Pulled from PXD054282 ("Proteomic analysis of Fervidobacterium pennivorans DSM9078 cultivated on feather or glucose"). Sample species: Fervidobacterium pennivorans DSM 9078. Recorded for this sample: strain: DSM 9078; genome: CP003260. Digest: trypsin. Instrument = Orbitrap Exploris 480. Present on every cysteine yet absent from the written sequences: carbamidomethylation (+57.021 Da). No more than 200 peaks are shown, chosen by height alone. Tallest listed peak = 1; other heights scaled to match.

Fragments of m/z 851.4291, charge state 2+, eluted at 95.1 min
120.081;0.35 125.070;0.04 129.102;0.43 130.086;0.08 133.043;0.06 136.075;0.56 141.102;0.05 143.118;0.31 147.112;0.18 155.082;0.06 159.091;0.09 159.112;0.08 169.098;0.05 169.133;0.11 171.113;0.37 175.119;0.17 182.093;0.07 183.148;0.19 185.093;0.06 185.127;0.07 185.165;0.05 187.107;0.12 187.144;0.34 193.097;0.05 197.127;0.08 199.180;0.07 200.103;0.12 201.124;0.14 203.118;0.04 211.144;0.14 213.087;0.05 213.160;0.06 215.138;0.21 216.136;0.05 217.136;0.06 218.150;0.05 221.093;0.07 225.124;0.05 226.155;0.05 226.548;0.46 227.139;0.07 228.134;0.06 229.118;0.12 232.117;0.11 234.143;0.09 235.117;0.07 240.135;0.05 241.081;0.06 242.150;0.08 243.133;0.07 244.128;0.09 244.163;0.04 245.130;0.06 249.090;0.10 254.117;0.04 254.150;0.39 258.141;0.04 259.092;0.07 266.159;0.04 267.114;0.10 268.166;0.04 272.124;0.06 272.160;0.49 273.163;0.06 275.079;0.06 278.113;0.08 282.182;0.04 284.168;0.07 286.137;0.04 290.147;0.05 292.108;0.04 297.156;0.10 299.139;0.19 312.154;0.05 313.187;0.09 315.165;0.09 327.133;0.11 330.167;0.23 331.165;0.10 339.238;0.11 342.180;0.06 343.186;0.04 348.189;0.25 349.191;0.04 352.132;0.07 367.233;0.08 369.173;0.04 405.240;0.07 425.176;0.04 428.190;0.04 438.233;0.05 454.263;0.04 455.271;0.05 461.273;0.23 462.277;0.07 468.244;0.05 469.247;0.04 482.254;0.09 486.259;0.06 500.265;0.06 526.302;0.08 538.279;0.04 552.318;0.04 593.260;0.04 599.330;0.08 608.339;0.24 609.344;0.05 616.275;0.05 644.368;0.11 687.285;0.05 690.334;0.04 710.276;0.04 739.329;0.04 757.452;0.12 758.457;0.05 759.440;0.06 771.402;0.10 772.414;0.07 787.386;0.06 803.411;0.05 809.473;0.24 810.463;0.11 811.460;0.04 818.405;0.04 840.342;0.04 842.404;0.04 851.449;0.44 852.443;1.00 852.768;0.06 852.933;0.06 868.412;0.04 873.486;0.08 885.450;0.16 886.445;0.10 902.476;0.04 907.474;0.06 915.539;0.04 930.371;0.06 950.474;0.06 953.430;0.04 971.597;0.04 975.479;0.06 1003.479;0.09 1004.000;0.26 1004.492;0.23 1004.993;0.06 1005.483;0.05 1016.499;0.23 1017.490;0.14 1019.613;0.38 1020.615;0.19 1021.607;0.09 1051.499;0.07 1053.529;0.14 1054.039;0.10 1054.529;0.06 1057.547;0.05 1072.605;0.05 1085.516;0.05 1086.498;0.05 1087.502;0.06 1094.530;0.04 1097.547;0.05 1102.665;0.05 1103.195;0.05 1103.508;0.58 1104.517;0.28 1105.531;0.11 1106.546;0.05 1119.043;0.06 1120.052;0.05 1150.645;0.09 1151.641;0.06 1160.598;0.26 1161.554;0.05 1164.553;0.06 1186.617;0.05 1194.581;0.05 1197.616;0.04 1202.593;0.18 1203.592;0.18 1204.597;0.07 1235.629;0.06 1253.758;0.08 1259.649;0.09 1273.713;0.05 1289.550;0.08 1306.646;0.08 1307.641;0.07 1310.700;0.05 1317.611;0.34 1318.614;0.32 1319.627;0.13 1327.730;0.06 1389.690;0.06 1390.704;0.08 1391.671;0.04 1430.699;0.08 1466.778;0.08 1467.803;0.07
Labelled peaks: 147.112 is y1 | 234.143 is y2 | 348.189 is y3 | 461.273 is y4 | 608.339 is y5 | 771.402 is y6 | 885.450 is y7 | 1016.499 is y8 | 1103.508 is y9 | 1202.593 is y10 | 1317.611 is y11 | 1430.699 is y12 | 171.113 is b2 | 272.160 is b3 | 500.265 is b5 | 599.330 is b6 | 1094.530 is b10 | 129.102 is y1-H2O | 130.086 is y1-NH3 | 216.136 is y2-H2O | 331.165 is y3-NH3 | 868.412 is y7-NH3 | 1085.516 is y9-H2O | 1086.498 is y9-NH3 | 254.150 is b3-H2O | 367.233 is b4-H2O | 482.254 is b5-H2O | 143.118 is a2 | 244.163 is a3 | 297.156 is int LNS-H2O | 312.154 is int TID-H2O | 315.165 is int LNS | 330.167 is int TID | 120.081 is imm. F | 136.075 is imm. Y | 273.163 is b3+i | 349.191 is y3+i | 462.277 is y4+i | 609.344 is y5+i | 1087.502 is y9-NH3+i | 1104.517 is y9+i | 1203.592 is y10+i | 1204.597 is y10+2i | 1318.614 is y11+i | 1319.627 is y11+2i
Ranking:
- GLTIDVSMNYFLNSK, near certain, 99%
Precursor mass error: -0.4 ppm; Backbone bonds with an ion: 13 of 14; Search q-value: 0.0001; Protein's organism: Fervidobacterium pennivorans; Neutral mass: 1700.844 Da